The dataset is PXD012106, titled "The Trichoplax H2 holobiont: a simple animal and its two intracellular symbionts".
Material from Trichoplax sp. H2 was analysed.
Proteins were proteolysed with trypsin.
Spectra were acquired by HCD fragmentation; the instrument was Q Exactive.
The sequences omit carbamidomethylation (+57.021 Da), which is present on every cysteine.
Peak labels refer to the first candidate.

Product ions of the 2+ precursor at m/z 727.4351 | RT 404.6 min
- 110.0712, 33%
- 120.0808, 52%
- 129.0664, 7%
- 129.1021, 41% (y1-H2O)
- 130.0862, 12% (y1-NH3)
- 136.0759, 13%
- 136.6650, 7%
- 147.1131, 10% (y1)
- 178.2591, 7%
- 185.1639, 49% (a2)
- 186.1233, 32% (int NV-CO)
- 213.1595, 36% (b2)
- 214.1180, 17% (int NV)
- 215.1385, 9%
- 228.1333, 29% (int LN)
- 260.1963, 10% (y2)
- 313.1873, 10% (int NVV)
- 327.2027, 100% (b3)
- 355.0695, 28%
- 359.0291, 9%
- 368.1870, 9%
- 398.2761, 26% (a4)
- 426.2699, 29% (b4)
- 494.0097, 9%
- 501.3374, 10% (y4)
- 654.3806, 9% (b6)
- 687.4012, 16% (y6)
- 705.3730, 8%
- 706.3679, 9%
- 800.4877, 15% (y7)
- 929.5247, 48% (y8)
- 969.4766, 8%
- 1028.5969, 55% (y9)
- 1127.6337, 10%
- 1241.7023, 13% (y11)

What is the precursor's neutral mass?
It is 1452.856 Da, since (m/z − 1.00728) × 2 gives that value.

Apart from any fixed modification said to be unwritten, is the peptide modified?
No, there is none to report.

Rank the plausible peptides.
VLNVVEIADQILK
Assignment confidence: 99%
Competing matches: n/a

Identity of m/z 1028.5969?
m/z: 1028.5969 | Ion: y9 | Description: the last 9 residues (VEIADQILK), charge 1+